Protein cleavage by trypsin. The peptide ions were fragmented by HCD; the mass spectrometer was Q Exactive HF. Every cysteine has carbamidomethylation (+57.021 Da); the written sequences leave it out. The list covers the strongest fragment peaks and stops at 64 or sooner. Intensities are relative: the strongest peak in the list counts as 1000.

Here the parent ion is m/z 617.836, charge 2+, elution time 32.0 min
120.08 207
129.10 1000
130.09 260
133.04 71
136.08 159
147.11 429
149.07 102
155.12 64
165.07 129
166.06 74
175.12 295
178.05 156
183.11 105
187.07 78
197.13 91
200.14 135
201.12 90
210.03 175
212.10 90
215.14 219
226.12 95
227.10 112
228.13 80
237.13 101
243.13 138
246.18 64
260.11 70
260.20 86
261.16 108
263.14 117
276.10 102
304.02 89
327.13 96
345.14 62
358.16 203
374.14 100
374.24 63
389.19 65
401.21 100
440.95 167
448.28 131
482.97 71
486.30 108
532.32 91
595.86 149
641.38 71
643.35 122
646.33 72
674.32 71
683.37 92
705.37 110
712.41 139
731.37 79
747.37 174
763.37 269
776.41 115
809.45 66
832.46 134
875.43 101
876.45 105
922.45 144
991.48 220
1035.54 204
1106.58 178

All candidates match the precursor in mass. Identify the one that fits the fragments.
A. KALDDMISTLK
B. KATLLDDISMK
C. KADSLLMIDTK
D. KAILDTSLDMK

A, KALDDMISTLK. b and y ions matched in the spectrum: 8 for A, 4 for B, 4 for C and 5 for D.

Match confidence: strong, 90%
Matched peaks:
147.11 → y1
260.20 → y2
448.28 → y4
922.45 → y8
1035.54 → y9
1106.58 → y10
200.14 → b2
674.32 → b6
129.10 → y1-H2O
130.09 → y1-NH3
183.11 → b2-NH3
263.14 → b5-H2O^2+